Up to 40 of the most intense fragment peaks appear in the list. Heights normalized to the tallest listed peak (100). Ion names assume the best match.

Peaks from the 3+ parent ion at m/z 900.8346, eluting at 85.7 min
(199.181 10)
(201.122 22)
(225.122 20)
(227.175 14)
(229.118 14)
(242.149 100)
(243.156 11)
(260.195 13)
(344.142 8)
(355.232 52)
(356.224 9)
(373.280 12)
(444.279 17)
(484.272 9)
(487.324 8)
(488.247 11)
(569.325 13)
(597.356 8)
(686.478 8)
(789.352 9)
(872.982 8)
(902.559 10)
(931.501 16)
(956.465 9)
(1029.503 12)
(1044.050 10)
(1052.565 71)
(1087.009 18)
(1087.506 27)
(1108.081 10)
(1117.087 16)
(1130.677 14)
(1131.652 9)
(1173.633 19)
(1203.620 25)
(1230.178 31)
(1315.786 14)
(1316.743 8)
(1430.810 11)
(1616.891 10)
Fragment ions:
y(2) +IK 260.195
y(3) +L 373.280
y(6) +LTV 686.478
y(8) +TD 902.559
y(10) +DL 1130.677
y(12) +GK 1315.786
y(13) +D 1430.810
y(14) +W 1616.891
y(15)++ +K 872.982
y(18)++ +PFD 1052.565
y(19)++ +E 1117.087
y(20)++ +L 1173.633
y(21)++ +L 1230.178
b(2) +LQ 242.149
b(3) +L 355.232
b(5) +LE 597.356
y(18)-NH3++ 1044.050
y(19)-H2O++ 1108.081
b(2)-NH3 225.122
int(LL-CO) 199.181
int(TV) 201.122
int(LL) 227.175
int(DL) 229.118
int(QLLE) 484.272
int(PFDK) 488.247
int(PFDKWD) 789.352
Top hit: LQLLEPFDKWDGKDLTDLTVLIK
Probability correct: 0.99
Mods: none; Calculated monoisotopic mass: 2699.4786 Da; Intensity explained: 73%; Cleavages seen: 13 of 22; From protein: Aconitate hydratase, mitochondrial (A0A7M7IW42); Species: Nasonia vitripennis; Stretches of unproven order: L1-Q2, P6-D8, G12-K13, D14-L15, T16-D17, L18-V20, I22-K23

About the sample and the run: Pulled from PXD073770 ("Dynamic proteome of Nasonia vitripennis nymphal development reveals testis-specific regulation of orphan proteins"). The biological source of the sample is Nasonia vitripennis. Cleaved with trypsin. Instrument | Q Exactive HF.